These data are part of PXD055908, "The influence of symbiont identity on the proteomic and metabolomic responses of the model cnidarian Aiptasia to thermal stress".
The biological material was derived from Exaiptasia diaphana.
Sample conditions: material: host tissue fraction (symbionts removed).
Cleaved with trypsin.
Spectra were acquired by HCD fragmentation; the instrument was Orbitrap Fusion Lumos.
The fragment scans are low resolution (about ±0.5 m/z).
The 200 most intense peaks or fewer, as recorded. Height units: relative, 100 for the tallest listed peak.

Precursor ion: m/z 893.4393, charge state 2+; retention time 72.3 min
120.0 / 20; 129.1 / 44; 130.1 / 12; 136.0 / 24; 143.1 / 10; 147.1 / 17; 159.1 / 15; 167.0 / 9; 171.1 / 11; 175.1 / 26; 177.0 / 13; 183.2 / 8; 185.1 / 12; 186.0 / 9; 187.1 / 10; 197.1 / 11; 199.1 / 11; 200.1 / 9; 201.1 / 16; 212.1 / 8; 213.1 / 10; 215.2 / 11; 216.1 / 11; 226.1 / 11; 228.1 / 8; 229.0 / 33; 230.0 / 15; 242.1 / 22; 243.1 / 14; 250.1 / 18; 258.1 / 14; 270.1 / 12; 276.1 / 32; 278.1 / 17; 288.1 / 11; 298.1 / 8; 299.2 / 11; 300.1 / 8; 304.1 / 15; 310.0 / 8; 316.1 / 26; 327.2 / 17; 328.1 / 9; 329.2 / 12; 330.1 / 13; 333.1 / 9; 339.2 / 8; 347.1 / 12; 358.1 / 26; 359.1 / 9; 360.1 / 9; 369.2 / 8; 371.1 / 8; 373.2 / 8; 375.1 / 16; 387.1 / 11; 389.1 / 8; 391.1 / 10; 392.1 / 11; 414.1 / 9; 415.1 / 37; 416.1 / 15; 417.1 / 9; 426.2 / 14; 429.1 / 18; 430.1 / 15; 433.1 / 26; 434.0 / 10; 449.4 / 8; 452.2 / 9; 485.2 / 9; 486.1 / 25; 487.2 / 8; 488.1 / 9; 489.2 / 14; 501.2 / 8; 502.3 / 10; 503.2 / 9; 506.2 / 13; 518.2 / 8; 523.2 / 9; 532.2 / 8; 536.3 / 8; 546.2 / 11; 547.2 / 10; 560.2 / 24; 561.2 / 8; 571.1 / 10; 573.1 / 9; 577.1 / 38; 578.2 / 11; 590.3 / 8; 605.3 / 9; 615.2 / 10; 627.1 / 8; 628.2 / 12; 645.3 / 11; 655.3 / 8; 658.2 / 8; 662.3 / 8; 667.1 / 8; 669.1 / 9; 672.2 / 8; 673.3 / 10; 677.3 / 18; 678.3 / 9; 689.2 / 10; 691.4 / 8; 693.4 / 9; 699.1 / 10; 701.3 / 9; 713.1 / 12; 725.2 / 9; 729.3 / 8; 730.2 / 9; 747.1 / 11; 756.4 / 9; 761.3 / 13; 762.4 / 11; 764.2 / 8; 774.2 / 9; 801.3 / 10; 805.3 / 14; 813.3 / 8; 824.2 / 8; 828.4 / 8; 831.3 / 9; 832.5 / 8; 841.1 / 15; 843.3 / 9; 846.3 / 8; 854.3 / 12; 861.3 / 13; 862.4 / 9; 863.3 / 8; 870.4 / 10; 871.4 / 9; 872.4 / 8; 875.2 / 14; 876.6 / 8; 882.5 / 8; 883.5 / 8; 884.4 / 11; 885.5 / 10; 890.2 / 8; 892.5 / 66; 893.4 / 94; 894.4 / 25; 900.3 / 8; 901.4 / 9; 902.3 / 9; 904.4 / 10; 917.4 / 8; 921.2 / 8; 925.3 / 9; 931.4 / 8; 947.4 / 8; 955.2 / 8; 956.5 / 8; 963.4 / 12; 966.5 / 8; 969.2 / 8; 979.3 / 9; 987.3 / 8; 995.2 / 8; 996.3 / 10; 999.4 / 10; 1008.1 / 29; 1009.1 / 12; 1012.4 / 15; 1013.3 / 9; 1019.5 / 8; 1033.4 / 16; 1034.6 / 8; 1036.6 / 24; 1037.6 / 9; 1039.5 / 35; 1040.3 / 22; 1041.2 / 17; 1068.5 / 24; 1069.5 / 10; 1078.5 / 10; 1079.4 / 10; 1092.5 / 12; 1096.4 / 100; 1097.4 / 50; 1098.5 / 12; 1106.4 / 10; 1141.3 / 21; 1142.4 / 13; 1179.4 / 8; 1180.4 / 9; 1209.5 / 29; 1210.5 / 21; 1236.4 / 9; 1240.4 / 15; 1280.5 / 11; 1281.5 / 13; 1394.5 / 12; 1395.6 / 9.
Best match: (+57.02)-NGYNALGFSQGGQFLR (more likely than not)
Annotation:
- 175.1: y1
- 288.1: y2
- 677.3: y6
- 1039.5: y9
- 1096.4: y10
- 229.0: b2
- 392.1: b3
- 506.2: b4
- 577.1: b5
- 270.1: y2-18
- 546.2: y4-17
- 212.1: b2-17
- 375.1: b3-17
- 488.1: b4-18
- 489.2: b4-17
- 560.2: b5-17
- 673.3: b6-17
- 729.3: b7-18
- 730.2: b7-17
- 963.4: b9-18
- 1092.5: b10-17
- 201.1: a2
- 662.3: a6
- 884.4: prec-18^2+
- 120.0: imm. F
- 136.0: imm. Y
- 561.2: b5-17 isotope
- 578.2: b5 isotope
- 678.3: y6 isotope
- 1097.4: y10 isotope